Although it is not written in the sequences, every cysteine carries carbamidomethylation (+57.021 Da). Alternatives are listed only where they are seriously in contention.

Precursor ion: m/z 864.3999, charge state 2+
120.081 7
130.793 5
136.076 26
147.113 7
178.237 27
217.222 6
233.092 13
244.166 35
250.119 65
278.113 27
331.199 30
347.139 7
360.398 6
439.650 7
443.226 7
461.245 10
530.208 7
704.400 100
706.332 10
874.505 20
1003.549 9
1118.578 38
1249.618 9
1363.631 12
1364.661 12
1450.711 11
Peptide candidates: {"NYSNMDEGLPYLSPK": 0.99}
Modifications: none; Chemical formula: C76H114N18O26S; Precursor mass error: -1.2 ppm; Matched intensity: 73%; Bond coverage: 9 of 14; Protein: Protein lin-54 homolog isoform X1 (LOC113507636, A0A7E5X0W9); Species: Trichoplusia ni; Observed mass: 1726.785 Da; Residues whose order the peaks leave open: N1-Y2, S3-N4, G8-L9, P10-L12
Fragment assignments: [(136.076, "Imm-Y"), (147.113, "y1"), (244.166, "y2"), (250.119, "a2"), (278.113, "b2"), (331.199, "y3"), (347.139, "b3-H2O"), (704.400, "y6"), (874.505, "y8"), (1003.549, "y9"), (1118.578, "y10"), (1249.618, "y11")]

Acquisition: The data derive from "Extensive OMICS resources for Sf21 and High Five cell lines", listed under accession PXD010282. Species in the dataset: Spodoptera frugiperda and Trichoplusia ni. Conditions of this sample: strain: High Five; material: cells; extract: tryptic peptides, high pH reversed-phase prefractionated; method: MaxQuant Andromeda peak list, HCD FTMS. Enzyme used for proteolysis: trypsin. Peaks come from MaxQuant's processed lists, in which most multiply charged fragments are given as 1+.